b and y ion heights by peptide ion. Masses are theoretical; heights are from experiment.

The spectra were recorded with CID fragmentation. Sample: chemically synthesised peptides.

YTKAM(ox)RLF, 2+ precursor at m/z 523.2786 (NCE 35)
166.086 2.0 <y1>
265.118 15.0 <b2>
279.170 2.0 <y2>
384.197 4.0 <b6++>
391.223 100.0 <y6++>
393.213 7.0 <b3>
435.271 7.0 <y3>
440.739 43.0 <b7++>
441.747 43.0 <y7++>
464.250 10.0 <b4>
582.307 19.0 <y4>
611.286 3.0 <b5>
653.344 66.0 <y5>
767.387 2.0 <b6>
781.439 26.0 <y6>
880.471 2.0 <b7>
882.487 3.0 <y7>

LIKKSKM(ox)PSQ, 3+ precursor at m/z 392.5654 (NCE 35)
147.076 16.3 <y1>
227.175 13.0 <b2>
234.108 1.1 <y2>
242.186 3.3 <b4++>
285.702 2.2 <b5++>
303.649 3.3 <y5++>
331.161 7.6 <y3>
347.165 6.5 <y6++>
349.750 14.1 <b6++>
355.270 5.4 <b3>
411.213 6.5 <y7++>
423.267 4.3 <b7++>
471.794 6.5 <b8++>
475.260 100.0 <y8++>
483.365 18.5 <b4>
515.310 72.8 <b9++>
531.802 45.7 <y9++>
570.397 2.2 <b5>
693.324 3.3 <y6>
821.419 1.1 <y7>

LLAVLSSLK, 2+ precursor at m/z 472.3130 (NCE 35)
147.113 1.0 <y1>
227.175 33.0 <b2>
260.197 1.0 <y2>
298.213 8.0 <b3>
347.229 4.0 <y3>
359.229 6.0 <y7++>
397.281 12.0 <b4>
415.771 3.0 <y8++>
434.261 15.0 <y4>
510.365 7.0 <b5>
547.345 19.0 <y5>
597.397 2.0 <b6>
646.413 14.0 <y6>
717.451 100.0 <y7>
797.513 1.0 <b8>
830.535 3.0 <y8>

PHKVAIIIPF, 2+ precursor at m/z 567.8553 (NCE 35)
235.119 2.0 <b2>
263.139 72.0 <y2>
363.214 2.0 <b3>
376.223 9.0 <y3>
380.247 2.0 <b7++>
436.789 8.0 <b8++>
450.799 1.0 <y8++>
462.282 1.0 <b4>
485.316 5.0 <b9++>
489.307 2.0 <y4>
519.329 4.0 <y9++>
533.319 5.0 <b5>
602.391 2.0 <y5>
646.404 9.0 <b6>
673.428 2.0 <y6>
759.488 16.0 <b7>
872.572 100.0 <b8>
900.592 4.0 <y8>

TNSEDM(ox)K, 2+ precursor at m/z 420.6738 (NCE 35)
147.113 4.2 <y1>
216.098 41.7 <b2>
294.148 40.6 <y2>
303.130 5.2 <b3>
370.150 8.3 <y6++>
409.175 15.6 <y3>
538.218 13.5 <y4>
547.199 20.8 <b5>
625.250 100.0 <y5>
694.235 2.1 <b6>

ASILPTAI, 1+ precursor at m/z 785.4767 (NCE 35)
272.160 1.0 <b3>
385.245 5.0 <b4>
401.239 100.0 <y4>
482.297 1.0 <b5>
514.324 15.0 <y5>
583.345 7.0 <b6>
627.408 3.0 <y6>
654.382 58.0 <b7>

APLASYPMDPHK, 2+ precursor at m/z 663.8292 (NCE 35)
282.181 15.0 <b3>
284.172 3.0 <y2>
353.218 15.0 <b4>
362.676 2.0 <y6++>
381.224 75.0 <y3>
440.250 10.0 <b5>
444.208 2.0 <y7++>
487.724 2.0 <y8++>
496.251 3.0 <y4>
523.242 3.0 <y9++>
579.784 10.0 <y10++>
590.776 8.0 <b11++>
603.314 34.0 <b6>
627.292 6.0 <y5>
628.311 36.0 <y11++>
700.366 1.0 <b7>
724.345 77.0 <y6>
831.407 2.0 <b8>
887.408 26.0 <y7>
946.434 100.0 <b9>
974.440 39.0 <y8>
1045.477 21.0 <y9>
1158.561 8.0 <y10>
1180.546 4.0 <b11>

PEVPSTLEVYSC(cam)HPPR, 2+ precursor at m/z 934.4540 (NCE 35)
326.171 6.0 <b3>
369.224 16.0 <y3>
506.283 5.0 <y4>
510.256 2.0 <b5>
666.314 5.0 <y5>
679.830 3.0 <y11++>
723.346 3.0 <y12++>
724.388 4.0 <b7>
750.345 1.0 <b13++>
753.346 12.0 <y6>
771.872 100.0 <y13++>
798.872 2.0 <b14++>
821.406 26.0 <y14++>
847.398 4.0 <b15++>
853.430 7.0 <b8>
885.928 14.0 <y15++>
916.409 47.0 <y7>
952.499 2.0 <b9>
1015.478 15.0 <y8>
1115.562 4.0 <b10>
1144.520 18.0 <y9>
1202.594 2.0 <b11>
1257.604 8.0 <y10>
1358.652 4.0 <y11>
1362.625 2.0 <b12>
1445.684 2.0 <y12>
1499.683 21.0 <b13>
1542.737 28.0 <y13>
1596.736 2.0 <b14>
1693.789 2.0 <b15>